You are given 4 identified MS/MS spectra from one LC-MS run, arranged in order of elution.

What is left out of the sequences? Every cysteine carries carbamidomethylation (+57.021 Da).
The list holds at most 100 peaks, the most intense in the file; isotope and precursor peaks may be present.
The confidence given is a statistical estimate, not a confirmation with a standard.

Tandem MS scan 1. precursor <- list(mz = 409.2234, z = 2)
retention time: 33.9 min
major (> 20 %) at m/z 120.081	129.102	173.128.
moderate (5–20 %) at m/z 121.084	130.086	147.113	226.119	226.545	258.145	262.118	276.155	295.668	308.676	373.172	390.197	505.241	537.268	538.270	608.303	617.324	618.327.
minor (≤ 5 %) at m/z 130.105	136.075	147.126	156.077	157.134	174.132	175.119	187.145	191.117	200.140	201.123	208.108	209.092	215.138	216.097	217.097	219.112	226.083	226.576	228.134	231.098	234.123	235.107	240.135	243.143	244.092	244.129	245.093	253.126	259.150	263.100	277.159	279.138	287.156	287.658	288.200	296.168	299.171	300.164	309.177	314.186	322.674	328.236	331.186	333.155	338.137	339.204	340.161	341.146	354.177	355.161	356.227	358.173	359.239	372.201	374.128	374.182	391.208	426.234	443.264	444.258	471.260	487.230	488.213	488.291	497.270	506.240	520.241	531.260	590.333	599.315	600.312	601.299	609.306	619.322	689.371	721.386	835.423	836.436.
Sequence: SLEEALR (confidence 90%)
Molecular formula: C34H60N10O13
Intensity explained: 12%
Peaks accounted for:
m/z 175.119: y1
m/z 288.200: y2
m/z 359.239: y3
m/z 617.324: y5
m/z 201.123: b2
m/z 471.260: y4-NH3
m/z 599.315: y5-H2O
m/z 300.164: y5-H2O++
m/z 173.128: a2
m/z 174.132: a2 iso1
Apparently also in the isolation window: FDKNLAFNEK, charge 3, m/z 409.21; its peaks: y1 147.113, b2 263.100, y2 276.155, y3 390.197, b4 505.241, y4 537.268, y5 608.303, b5 618.327, y6 721.386

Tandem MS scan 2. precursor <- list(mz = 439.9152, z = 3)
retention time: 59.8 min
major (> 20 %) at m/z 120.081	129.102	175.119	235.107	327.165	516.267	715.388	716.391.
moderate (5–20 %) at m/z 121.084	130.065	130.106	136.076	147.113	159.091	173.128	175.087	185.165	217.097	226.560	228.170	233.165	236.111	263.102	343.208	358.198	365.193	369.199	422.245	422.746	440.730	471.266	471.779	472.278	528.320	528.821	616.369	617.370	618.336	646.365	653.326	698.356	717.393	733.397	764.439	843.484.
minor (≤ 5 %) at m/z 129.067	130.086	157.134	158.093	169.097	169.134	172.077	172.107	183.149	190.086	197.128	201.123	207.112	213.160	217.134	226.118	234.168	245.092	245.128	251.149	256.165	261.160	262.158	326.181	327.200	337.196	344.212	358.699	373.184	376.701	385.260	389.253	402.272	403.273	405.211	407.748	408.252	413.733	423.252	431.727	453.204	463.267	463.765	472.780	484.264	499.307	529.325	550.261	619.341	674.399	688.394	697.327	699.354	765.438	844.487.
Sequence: DFIVKPFQPAR (confidence 99%)
Molecular formula: C63H96N16O15
Intensity explained: 57%
Peaks accounted for:
m/z 175.119: y1
m/z 343.208: y3
m/z 172.107: y3++
m/z 471.266: y4
m/z 618.336: y5
m/z 715.388: y6
m/z 358.198: y6++
m/z 843.484: y7
m/z 422.245: y7++
m/z 471.779: y8++
m/z 528.320: y9++
m/z 263.102: b2
m/z 158.093: y1-NH3
m/z 326.181: y3-NH3
m/z 698.356: y6-NH3
m/z 413.733: y7-NH3++
m/z 463.267: y8-NH3++
m/z 245.092: b2-H2O
m/z 235.107: a2
m/z 169.097: int. PA
m/z 185.165: int. IV-CO
m/z 213.160: int. IV
m/z 217.134: int. PF-CO
m/z 226.118: int. QP
m/z 228.170: int. VK
m/z 233.165: int. FI-CO
m/z 245.128: int. PF
m/z 261.160: int. FI
m/z 373.184: int. PFQ
m/z 120.081: Imm-F
m/z 121.084: Imm-F iso1
m/z 234.168: int. FI-CO iso1
m/z 236.111: a2 iso1
m/z 344.212: y3 iso1
m/z 358.699: y6++ iso1
m/z 422.746: y7++ iso1
m/z 423.252: y7++ iso2
m/z 463.765: y8-NH3++ iso1
m/z 619.341: y5 iso1
m/z 699.354: y6-NH3 iso1
m/z 716.391: y6 iso1
m/z 717.393: y6 iso2
m/z 844.487: y7 iso1

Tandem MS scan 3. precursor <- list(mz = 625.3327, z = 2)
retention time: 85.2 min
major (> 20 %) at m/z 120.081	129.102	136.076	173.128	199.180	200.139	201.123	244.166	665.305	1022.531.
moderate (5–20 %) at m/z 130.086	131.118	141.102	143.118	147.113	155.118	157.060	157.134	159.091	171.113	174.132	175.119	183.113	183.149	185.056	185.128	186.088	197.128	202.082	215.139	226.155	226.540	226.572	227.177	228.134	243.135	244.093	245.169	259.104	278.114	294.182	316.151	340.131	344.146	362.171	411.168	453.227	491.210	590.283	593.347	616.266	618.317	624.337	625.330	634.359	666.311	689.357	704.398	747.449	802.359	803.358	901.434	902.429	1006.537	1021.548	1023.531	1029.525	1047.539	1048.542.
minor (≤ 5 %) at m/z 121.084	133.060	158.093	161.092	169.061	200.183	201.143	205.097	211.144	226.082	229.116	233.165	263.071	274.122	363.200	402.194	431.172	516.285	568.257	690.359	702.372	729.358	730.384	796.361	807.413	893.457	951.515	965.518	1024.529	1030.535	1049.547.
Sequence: NIGGSDIWIFK (confidence 98%)
Molecular formula: C59H88N14O16
Intensity explained: 28%
Peaks accounted for:
m/z 147.113: y1
m/z 294.182: y2
m/z 593.347: y4
m/z 965.518: y8
m/z 1022.531: y9
m/z 228.134: b2
m/z 129.102: y1-H2O
m/z 130.086: y1-NH3
m/z 200.139: a2
m/z 625.330: precursor++
m/z 202.082: int. GGS
m/z 316.151: int. SDI
m/z 120.081: Imm-F
m/z 159.091: Imm-W
m/z 121.084: Imm-F iso1
m/z 201.143: a2 iso1
m/z 1023.531: y9 iso1
m/z 1024.529: y9 iso2

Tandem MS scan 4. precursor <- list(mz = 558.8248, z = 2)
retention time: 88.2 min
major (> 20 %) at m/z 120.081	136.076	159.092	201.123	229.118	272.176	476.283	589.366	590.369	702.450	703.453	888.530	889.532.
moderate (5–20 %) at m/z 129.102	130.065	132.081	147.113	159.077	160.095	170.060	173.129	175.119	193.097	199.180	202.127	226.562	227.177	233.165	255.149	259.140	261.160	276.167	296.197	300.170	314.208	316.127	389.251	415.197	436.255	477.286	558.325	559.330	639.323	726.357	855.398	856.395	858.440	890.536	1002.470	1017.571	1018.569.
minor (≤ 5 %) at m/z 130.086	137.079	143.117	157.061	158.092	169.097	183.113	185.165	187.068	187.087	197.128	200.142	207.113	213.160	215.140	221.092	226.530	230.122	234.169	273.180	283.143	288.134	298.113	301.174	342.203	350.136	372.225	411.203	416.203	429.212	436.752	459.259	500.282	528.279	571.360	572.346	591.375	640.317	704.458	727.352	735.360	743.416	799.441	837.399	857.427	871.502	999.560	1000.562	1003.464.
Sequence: VEWLLSLTR (confidence 99%)
Molecular formula: C52H85N13O14
Intensity explained: 72%
Peaks accounted for:
m/z 175.119: y1
m/z 276.167: y2
m/z 389.251: y3
m/z 476.283: y4
m/z 589.366: y5
m/z 702.450: y6
m/z 888.530: y7
m/z 1017.571: y8
m/z 229.118: b2
m/z 415.197: b3
m/z 528.279: b4
m/z 158.092: y1-NH3
m/z 259.140: y2-NH3
m/z 372.225: y3-NH3
m/z 459.259: y4-NH3
m/z 571.360: y5-H2O
m/z 572.346: y5-NH3
m/z 871.502: y7-NH3
m/z 436.255: y7-NH3++
m/z 999.560: y8-H2O
m/z 500.282: y8-H2O++
m/z 201.123: a2
m/z 197.128: int. LT-H2O
m/z 199.180: int. LL-CO
m/z 215.140: int. LT
m/z 227.177: int. LL
m/z 272.176: int. WL-CO
m/z 288.134: int. EW-CO
m/z 296.197: int. LLS-H2O
m/z 300.170: int. WL
m/z 314.208: int. LLS
m/z 316.127: int. EW
m/z 411.203: int. EWL-H2O
m/z 429.212: int. EWL
m/z 159.092: Imm-W
m/z 160.095: Imm-W iso1
m/z 202.127: a2 iso1
m/z 230.122: b2 iso1
m/z 273.180: int. WL-CO iso1
m/z 301.174: int. WL iso1
m/z 416.203: b3 iso1
m/z 436.752: y7-NH3++ iso1
m/z 477.286: y4 iso1
m/z 590.369: y5 iso1
m/z 591.375: y5 iso2
m/z 703.453: y6 iso1
m/z 704.458: y6 iso2
m/z 889.532: y7 iso1
m/z 890.536: y7 iso2
m/z 1000.562: y8-H2O iso1
m/z 1018.569: y8 iso1

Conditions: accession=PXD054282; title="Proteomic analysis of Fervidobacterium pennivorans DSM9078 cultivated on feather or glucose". The sample under study is from Fervidobacterium pennivorans DSM 9078. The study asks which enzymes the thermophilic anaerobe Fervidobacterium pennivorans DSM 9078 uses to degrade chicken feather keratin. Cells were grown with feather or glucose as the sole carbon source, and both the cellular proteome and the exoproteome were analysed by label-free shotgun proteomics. Recorded for this sample: strain: DSM 9078; genome: CP003260. Digestion: trypsin. Instrument of acquisition: Orbitrap Exploris 480.